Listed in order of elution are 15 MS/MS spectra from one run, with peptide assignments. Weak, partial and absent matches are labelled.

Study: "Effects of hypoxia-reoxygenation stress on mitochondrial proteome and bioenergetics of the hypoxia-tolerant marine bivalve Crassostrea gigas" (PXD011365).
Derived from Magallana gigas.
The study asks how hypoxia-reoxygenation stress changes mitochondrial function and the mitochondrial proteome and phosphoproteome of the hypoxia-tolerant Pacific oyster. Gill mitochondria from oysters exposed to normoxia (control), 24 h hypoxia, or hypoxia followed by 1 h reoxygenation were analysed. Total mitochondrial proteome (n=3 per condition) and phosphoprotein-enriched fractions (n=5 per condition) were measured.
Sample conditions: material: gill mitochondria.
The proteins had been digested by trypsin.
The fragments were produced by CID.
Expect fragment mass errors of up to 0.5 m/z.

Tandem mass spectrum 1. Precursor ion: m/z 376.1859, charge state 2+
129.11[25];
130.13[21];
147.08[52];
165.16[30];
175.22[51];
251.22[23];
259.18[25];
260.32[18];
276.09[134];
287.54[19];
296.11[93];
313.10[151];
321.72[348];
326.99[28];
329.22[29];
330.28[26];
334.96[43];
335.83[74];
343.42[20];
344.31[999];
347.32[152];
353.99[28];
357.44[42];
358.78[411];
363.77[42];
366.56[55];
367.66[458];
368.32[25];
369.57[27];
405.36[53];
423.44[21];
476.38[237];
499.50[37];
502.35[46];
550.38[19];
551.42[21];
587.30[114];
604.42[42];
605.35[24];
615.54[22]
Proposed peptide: AGM[+15.9949]ESLK
Match confidence: confident, 98%
Annotated peaks: {"147.08": "y1+", "347.32": "y3+", "476.38": "y4+", "276.09": "b3+", "405.36": "b4+", "329.22": "y3-H2O+", "587.30": "b6-H2O+", "367.66": "parent-H2O++"}

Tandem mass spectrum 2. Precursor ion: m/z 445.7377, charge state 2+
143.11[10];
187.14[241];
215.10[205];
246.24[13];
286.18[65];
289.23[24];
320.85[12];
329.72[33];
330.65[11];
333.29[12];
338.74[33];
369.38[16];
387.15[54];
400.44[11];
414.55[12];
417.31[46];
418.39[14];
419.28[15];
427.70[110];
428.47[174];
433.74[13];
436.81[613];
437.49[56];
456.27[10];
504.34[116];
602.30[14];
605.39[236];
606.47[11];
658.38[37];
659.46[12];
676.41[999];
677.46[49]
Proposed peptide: TLATSQNR
Match confidence: confident, 99%
Annotated peaks: {"289.23": "y2+", "417.31": "y3+", "504.34": "y4+", "605.39": "y5+", "676.41": "y6+", "338.74": "y6++", "215.10": "b2+", "286.18": "b3+", "387.15": "b4+", "658.38": "y6-H2O+", "329.72": "y6-H2O++", "187.14": "a2+", "436.81": "parent-H2O++", "418.39": "y3+ isotope", "606.47": "y5+ isotope", "677.46": "y6+ isotope"}

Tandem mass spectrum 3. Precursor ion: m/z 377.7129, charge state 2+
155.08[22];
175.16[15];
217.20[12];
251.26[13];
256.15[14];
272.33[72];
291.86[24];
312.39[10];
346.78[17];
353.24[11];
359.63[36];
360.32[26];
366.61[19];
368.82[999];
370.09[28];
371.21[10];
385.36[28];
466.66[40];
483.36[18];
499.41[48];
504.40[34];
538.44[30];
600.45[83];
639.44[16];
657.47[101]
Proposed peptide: PGTNLPR
Match confidence: confident, 99%
Annotated peaks: {"272.33": "y2+", "385.36": "y3+", "499.41": "y4+", "600.45": "y5+", "657.47": "y6+", "155.08": "b2+", "483.36": "b5+", "291.86": "y5-H2O++", "368.82": "parent-H2O++"}

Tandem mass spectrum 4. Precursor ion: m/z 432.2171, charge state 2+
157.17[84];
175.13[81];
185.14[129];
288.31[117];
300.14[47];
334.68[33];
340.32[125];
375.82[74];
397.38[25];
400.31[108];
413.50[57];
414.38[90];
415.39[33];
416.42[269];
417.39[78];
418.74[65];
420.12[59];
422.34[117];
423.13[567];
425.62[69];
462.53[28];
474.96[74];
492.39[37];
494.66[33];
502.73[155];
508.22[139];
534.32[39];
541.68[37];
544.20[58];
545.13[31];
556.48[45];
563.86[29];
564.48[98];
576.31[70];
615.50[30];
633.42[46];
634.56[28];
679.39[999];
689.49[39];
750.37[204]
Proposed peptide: LADM[+15.9949]ELR
Match confidence: confident, 99%
Annotated peaks: {"175.13": "y1+", "288.31": "y2+", "564.48": "y4+", "679.39": "y5+", "340.32": "y5++", "750.37": "y6+", "375.82": "y6++", "185.14": "b2+", "300.14": "b3+", "576.31": "b5+", "689.49": "b6+", "400.31": "y3-NH3+", "157.17": "a2+ or y1-H2O+", "423.13": "parent-H2O++"}

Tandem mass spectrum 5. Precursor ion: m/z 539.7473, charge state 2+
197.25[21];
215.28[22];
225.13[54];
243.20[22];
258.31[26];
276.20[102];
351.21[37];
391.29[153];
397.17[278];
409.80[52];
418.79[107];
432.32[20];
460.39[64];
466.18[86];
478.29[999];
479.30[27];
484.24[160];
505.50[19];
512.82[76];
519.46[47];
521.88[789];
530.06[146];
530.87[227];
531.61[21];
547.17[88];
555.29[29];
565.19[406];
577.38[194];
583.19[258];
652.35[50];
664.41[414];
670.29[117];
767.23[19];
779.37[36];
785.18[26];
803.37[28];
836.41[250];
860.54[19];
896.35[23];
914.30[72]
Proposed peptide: ELGDSVSDEK
Match confidence: confident, 99%
Annotated peaks: {"276.20": "y2+", "391.29": "y3+", "478.29": "y4+", "577.38": "y5+", "664.41": "y6+", "779.37": "y7+", "836.41": "y8+", "418.79": "y8++", "243.20": "b2+", "803.37": "b8+", "258.31": "y2-H2O+", "460.39": "y4-H2O+", "409.80": "y8-H2O++", "225.13": "b2-H2O+", "397.17": "b4-H2O+", "484.24": "b5-H2O+", "670.29": "b7-H2O+", "215.28": "a2+", "530.87": "parent-H2O++", "479.30": "y4+ isotope"}

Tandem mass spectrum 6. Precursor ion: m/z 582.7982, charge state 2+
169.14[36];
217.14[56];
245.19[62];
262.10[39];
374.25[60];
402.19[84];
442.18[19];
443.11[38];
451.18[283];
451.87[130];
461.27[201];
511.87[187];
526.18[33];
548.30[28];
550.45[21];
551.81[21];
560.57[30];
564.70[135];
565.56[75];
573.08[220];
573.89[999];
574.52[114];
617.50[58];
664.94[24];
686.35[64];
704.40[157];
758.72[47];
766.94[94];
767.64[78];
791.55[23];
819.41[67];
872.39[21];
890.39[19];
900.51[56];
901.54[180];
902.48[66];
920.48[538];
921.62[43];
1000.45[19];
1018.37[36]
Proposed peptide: LMTDSGVSVQK
Match confidence: confident, 99%
Annotated peaks: {"374.25": "y3+", "617.50": "y6+", "704.40": "y7+", "819.41": "y8+", "920.48": "y9+", "526.18": "y10++", "245.19": "b2+", "548.30": "b5+", "890.39": "b9+", "1018.37": "b10+", "451.87": "y9-H2O++", "872.39": "b9-H2O+", "1000.45": "b10-H2O+", "217.14": "a2+", "461.27": "y4+ or b4+", "573.89": "parent-H2O++", "921.62": "y9+ isotope"}

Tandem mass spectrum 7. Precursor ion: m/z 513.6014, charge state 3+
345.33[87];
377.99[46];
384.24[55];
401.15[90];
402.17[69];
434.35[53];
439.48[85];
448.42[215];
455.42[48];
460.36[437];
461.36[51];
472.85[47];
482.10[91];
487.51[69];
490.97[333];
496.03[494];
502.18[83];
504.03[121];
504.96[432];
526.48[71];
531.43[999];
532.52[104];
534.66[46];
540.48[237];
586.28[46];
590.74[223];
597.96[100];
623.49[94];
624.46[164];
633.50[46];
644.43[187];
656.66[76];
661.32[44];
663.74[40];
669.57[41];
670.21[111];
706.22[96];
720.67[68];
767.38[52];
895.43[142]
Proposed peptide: VTGHLGSDQLADAVR
Match confidence: confident, 99%
Annotated peaks: {"345.33": "y3+", "460.36": "y4+", "531.43": "y5+", "644.43": "y6+", "670.21": "y13++", "720.67": "y14++", "767.38": "b8+", "384.24": "b8++", "895.43": "b9+", "448.42": "b9++", "504.96": "b10++", "540.48": "b11++", "597.96": "b12++", "633.50": "b13++", "439.48": "b9-H2O++", "496.03": "b10-H2O++", "624.46": "b13-H2O++ or a7+", "461.36": "y4+ isotope", "532.52": "y5+ isotope"}

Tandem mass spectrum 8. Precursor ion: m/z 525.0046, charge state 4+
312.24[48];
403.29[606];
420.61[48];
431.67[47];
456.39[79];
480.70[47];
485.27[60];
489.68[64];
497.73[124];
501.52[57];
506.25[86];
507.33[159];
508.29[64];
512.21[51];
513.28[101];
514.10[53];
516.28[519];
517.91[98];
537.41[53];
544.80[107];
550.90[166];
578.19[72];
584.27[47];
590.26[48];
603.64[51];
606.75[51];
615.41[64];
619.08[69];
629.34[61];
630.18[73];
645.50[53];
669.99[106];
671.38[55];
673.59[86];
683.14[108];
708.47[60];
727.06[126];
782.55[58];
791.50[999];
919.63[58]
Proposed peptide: FRYEEDAEKAVNELNNR
Match confidence: confident, 99%
Annotated peaks: {"403.29": "y3+", "516.28": "y4+", "645.50": "y5+", "629.34": "y11++", "669.99": "b11++", "727.06": "b12++", "791.50": "b13++", "578.19": "b4-H2O+"}

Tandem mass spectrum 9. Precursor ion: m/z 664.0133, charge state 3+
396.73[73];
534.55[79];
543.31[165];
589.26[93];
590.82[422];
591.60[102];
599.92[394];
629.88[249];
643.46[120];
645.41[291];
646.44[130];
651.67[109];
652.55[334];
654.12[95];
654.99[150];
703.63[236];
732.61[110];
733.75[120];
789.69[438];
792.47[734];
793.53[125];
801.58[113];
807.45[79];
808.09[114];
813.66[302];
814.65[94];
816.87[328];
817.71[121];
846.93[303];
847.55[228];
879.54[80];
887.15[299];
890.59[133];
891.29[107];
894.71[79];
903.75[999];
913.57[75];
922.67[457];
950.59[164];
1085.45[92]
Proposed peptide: IGAETGNAVGNTLFGEQIAK
Match confidence: fairly confident, 90%
Annotated peaks: {"645.41": "y6+", "792.47": "y7+", "396.73": "y7++", "589.26": "y11++", "643.46": "b7+", "813.66": "b9+", "1085.45": "b12+", "543.31": "b12++", "599.92": "b13++", "887.15": "b18++", "922.67": "b19++", "801.58": "y16-H2O++", "534.55": "b12-H2O++", "590.82": "b13-H2O++", "913.57": "b19-H2O++", "646.44": "y6+ isotope", "793.53": "y7+ isotope", "814.65": "b9+ isotope"}

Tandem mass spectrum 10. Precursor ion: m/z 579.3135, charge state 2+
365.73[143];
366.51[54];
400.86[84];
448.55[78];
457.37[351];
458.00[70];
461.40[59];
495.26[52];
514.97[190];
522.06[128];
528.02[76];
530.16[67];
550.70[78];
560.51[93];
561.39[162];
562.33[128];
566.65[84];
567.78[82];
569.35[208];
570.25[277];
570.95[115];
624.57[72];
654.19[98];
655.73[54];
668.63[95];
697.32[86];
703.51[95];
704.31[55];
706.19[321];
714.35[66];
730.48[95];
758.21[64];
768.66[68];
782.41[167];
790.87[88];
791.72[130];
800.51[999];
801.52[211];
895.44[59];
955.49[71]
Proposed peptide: [+42.0106]-SDLPELWKK
Match confidence: confident, 99%
Annotated peaks: {"461.40": "y3+", "703.51": "y5+", "800.51": "y6+", "400.86": "y6++", "457.37": "y7++", "514.97": "y8++", "697.32": "b6+", "782.41": "y6-H2O+", "895.44": "y7-H2O+", "570.25": "parent-H2O++", "704.31": "y5+ isotope", "801.52": "y6+ isotope"}

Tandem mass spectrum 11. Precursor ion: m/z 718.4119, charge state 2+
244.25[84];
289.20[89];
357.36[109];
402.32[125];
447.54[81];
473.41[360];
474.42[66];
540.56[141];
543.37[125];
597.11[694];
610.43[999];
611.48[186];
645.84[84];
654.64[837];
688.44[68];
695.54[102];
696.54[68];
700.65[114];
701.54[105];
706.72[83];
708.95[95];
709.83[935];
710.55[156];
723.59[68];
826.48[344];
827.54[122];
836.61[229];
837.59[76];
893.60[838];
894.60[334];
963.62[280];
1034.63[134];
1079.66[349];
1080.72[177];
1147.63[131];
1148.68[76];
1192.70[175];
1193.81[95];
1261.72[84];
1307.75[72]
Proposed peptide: KDLWGLIHAINR
Match confidence: confident, 99%
Annotated peaks: {"289.20": "y2+", "402.32": "y3+", "473.41": "y4+", "610.43": "y5+", "723.59": "y6+", "836.61": "y7+", "893.60": "y8+", "447.54": "y8++", "1079.66": "y9+", "540.56": "y9++", "1192.70": "y10+", "597.11": "y10++", "1307.75": "y11+", "654.64": "y11++", "244.25": "b2+", "357.36": "b3+", "543.37": "b4+", "826.48": "b7+", "963.62": "b8+", "1034.63": "b9+", "1147.63": "b10+", "1261.72": "b11+", "695.54": "b6-H2O+", "709.83": "parent-H2O++", "474.42": "y4+ isotope", "611.48": "y5+ isotope", "827.54": "b7+ isotope", "837.59": "y7+ isotope", "894.60": "y8+ isotope", "1080.72": "y9+ isotope", "1148.68": "b10+ isotope", "1193.81": "y10+ isotope"}

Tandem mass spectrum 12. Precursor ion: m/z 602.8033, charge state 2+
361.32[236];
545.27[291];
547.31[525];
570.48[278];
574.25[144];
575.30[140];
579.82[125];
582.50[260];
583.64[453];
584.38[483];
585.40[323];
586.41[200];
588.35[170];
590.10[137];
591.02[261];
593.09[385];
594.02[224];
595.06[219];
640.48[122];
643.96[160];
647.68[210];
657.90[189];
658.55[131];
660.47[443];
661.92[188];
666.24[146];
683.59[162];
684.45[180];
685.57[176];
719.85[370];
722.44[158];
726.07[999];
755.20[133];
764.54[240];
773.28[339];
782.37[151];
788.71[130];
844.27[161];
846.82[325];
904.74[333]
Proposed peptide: DGQMIIWDVK
Match confidence: confident, 99%
Annotated peaks: {"361.32": "y3+", "547.31": "y4+", "660.47": "y5+", "773.28": "y6+", "904.74": "y7+", "545.27": "b5+", "844.27": "b7+", "640.48": "b6-H2O+"}

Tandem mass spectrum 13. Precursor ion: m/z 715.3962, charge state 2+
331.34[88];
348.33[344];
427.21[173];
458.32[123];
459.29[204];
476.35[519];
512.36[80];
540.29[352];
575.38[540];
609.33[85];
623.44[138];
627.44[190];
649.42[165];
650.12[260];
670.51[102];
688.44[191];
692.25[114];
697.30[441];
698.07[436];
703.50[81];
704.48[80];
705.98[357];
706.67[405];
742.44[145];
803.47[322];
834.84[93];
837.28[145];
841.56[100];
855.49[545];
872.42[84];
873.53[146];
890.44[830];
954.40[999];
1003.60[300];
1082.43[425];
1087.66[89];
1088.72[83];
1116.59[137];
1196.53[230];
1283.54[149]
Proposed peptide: AIEILSDIVQNSK
Match confidence: confident, 99%
Annotated peaks: {"348.33": "y3+", "476.35": "y4+", "575.38": "y5+", "688.44": "y6+", "803.47": "y7+", "890.44": "y8+", "1003.60": "y9+", "1116.59": "y10+", "623.44": "y11++", "427.21": "b4+", "540.29": "b5+", "627.44": "b6+", "742.44": "b7+", "855.49": "b8+", "954.40": "b9+", "1082.43": "b10+", "1196.53": "b11+", "1283.54": "b12+", "458.32": "y4-H2O+", "459.29": "y4-NH3+", "872.42": "y8-H2O+", "873.53": "y8-NH3+", "609.33": "b6-H2O+", "512.36": "a5+", "706.67": "parent-H2O++"}

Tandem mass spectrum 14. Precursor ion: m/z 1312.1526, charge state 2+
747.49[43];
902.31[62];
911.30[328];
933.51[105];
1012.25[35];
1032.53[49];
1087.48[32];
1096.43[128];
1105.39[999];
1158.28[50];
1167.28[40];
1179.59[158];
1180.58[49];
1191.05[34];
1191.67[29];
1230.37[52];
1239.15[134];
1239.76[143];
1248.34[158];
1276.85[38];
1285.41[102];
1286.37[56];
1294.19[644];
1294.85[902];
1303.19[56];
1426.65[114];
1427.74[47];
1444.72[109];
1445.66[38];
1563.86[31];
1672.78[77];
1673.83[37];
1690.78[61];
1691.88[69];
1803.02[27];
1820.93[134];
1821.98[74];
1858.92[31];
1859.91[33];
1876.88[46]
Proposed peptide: ELGDSVSDEKLRDFVWNTLQSGK
Match confidence: confident, 99%
Annotated peaks: {"747.49": "y7+", "933.51": "y8+", "1032.53": "y9+", "1179.59": "y10+", "1294.85": "y11+", "1563.86": "y13+", "1820.93": "y15+", "911.30": "y15++", "1012.25": "y17++", "1105.39": "y19++", "1191.05": "y21++", "1444.72": "b13+", "1690.78": "b15+", "1876.88": "b16+", "1803.02": "y15-H2O+", "1426.65": "b13-H2O+", "1672.78": "b15-H2O+", "1858.92": "b16-H2O+", "1303.19": "parent-H2O++", "1180.58": "y10+ isotope", "1445.66": "b13+ isotope", "1821.98": "y15+ isotope"}

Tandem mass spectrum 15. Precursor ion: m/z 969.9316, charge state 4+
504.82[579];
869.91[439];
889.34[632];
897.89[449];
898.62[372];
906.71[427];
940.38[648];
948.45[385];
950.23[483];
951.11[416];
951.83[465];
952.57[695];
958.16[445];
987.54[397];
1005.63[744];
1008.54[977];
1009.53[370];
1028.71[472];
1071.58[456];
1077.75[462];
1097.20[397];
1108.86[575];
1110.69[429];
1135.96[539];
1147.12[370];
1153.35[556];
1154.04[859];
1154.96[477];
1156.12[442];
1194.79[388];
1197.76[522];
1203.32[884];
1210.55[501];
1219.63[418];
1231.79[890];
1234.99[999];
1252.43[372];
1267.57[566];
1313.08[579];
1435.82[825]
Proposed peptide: AGTSVGVVDMDKDWSYNFTSMLGYDEPDFTELMR
Match confidence: tentative, 60%
Runners-up: something unlisted [tentative, 40%]
Annotated peaks: {"1008.54": "y8+", "1252.43": "y10+", "1203.32": "b22++", "1231.79": "b23++", "1313.08": "b24++", "1009.53": "y8+ isotope"}